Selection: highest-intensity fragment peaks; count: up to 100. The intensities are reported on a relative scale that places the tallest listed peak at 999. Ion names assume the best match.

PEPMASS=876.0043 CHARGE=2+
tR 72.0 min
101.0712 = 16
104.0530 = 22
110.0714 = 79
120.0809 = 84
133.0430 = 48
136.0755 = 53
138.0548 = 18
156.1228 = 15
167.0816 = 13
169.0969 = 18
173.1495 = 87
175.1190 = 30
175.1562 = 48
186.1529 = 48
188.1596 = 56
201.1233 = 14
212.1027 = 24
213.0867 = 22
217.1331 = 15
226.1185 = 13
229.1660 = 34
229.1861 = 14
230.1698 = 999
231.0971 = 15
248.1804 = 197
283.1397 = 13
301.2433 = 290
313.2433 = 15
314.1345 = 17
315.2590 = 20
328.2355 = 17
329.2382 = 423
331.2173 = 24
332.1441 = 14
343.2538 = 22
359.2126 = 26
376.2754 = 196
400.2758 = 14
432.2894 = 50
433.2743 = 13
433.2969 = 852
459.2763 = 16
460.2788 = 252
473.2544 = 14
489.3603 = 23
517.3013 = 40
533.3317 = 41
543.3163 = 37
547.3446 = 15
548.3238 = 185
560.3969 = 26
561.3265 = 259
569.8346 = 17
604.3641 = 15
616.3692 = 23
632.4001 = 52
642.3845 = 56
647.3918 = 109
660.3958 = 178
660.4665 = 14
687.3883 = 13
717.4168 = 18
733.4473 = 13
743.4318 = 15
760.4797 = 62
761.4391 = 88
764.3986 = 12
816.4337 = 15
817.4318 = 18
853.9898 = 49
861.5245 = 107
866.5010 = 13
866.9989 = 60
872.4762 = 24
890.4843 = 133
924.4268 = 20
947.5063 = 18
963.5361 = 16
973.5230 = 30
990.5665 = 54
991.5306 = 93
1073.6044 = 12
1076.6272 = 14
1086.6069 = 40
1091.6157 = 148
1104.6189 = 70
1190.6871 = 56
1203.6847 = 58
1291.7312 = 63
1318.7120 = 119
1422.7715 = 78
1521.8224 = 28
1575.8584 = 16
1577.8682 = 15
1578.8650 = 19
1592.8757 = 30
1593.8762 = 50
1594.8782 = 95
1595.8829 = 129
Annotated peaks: 376.2754: y1, 433.2969: y2, 548.3238: y3, 647.3918: y4, 760.4797: y5, 861.5245: y6, 990.5665: y7, 1091.6157: y8, 1190.6871: y9, 1291.7312: y10, 1422.7715: y11, 329.2382: b1, 460.2788: b2, 561.3265: b3, 660.3958: b4, 761.4391: b5, 890.4843: b6, 991.5306: b7, 1104.6189: b8, 1203.6847: b9, 1318.7120: b10, 1073.6044: y8-H2O, 543.3163: b3-H2O, 642.3845: b4-H2O, 743.4318: b5-H2O, 872.4762: b6-H2O, 973.5230: b7-H2O, 1086.6069: b8-H2O, 301.2433: a1, 533.3317: a3, 632.4001: a4, 733.4473: a5, 963.5361: a7, 1076.6272: a8, 866.9989: parent-H2O 2+, 201.1233: internal TV, 213.0867: internal TQ[+0.9840]-H2O, 231.0971: internal TQ[+0.9840], 314.1345: internal TQ[+0.9840]T-H2O, 332.1441: internal TQ[+0.9840]T, 104.0530: Imm-M, 230.1698: intact tag
Best hit: [+229.1629]-VMTVTQ[+0.9840]TLVDGK[+229.1629] (prob. 99%)
Modifications: a TMT 6/10/11-plex tag on the N-terminus, deamidation on Q6 and a TMT 6/10/11-plex tag on K12; Theoretical neutral mass: 1749.9952 Da; Precursor mass error: -0.7 ppm; Intensity explained: 74%; Source protein: Keratin 18a, tandem duplicate 1 (krt18a.1, I3JRH6); Protein positions: 429-440; Precursor neutral mass: 1749.994 Da; Stretches of unproven order: none

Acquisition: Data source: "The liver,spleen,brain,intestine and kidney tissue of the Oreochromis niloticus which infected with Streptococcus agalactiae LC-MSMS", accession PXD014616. Organism: Oreochromis niloticus niloticus. The sample: fraction: 10. Cleaved with trypsin. Fragmentation by HCD; spectra measured on Q Exactive.